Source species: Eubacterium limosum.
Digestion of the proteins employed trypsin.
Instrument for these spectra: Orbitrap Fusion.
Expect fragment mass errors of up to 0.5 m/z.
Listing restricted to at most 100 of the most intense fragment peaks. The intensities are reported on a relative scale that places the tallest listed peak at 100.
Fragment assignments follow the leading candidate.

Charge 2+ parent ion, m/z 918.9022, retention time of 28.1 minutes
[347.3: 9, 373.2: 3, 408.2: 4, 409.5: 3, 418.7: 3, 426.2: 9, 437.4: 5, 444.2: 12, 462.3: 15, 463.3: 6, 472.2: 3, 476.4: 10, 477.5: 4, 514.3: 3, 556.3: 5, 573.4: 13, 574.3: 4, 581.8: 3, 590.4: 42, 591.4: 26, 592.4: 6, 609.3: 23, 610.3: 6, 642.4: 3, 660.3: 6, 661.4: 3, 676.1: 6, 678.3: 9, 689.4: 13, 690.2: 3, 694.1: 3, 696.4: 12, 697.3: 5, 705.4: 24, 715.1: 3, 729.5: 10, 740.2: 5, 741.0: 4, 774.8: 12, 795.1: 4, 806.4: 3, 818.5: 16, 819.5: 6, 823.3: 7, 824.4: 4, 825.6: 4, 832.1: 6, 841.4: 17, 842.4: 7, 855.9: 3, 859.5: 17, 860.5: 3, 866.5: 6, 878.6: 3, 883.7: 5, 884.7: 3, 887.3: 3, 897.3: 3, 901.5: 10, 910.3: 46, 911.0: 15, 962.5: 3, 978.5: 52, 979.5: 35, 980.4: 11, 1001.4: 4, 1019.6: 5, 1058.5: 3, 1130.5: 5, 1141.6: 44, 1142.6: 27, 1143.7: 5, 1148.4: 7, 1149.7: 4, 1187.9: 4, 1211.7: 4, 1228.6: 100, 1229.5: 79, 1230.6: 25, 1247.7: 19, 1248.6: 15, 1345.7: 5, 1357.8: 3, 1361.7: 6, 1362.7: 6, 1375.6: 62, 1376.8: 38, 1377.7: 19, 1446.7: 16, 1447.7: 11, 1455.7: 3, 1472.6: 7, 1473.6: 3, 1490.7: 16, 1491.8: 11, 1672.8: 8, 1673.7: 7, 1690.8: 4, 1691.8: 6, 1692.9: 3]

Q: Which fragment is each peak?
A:
- 347.3: y3
- 476.4: y4
- 590.4: y5
- 689.4: y6
- 818.5: y7
- 978.5: y8
- 1141.6: y9
- 1228.6: y10
- 1375.6: y11
- 1446.7: y12
- 832.1: y14++
- 462.3: b5
- 609.3: b6
- 696.4: b7
- 859.5: b8
- 1019.6: b9
- 1148.4: b10
- 1247.7: b11
- 1361.7: b12
- 1490.7: b13
- 1690.8: b15
- 573.4: y5-NH3
- 1211.7: y10-NH3
- 373.2: b4-H2O
- 444.2: b5-H2O
- 678.3: b7-H2O
- 841.4: b8-H2O
- 1001.4: b9-H2O
- 1130.5: b10-H2O
- 1472.6: b13-H2O
- 1672.8: b15-H2O
- 910.3: p-H2O++
- 463.3: b5 isotope
- 477.5: y4 isotope
- 574.3: y5-NH3 isotope
- 610.3: b6 isotope
- 697.3: b7 isotope
- 819.5: y7 isotope
- 842.4: b8-H2O isotope
- 860.5: b8 isotope
- 979.5: y8 isotope
- 1142.6: y9 isotope
- 1229.5: y10 isotope
- 1248.6: b11 isotope
- 1362.7: b12 isotope
- 1376.8: y11 isotope
- 1447.7: y12 isotope
- 1491.8: b13 isotope

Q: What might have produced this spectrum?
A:
* SSDTAFSYC(cam)EVNESIK | firm

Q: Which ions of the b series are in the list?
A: b5, b6, b7, b8, b9, b10, b11, b12, b13 and b15.

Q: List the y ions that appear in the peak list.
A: y3, y4, y5, y6, y7, y8, y9, y10, y11, y12 and y14.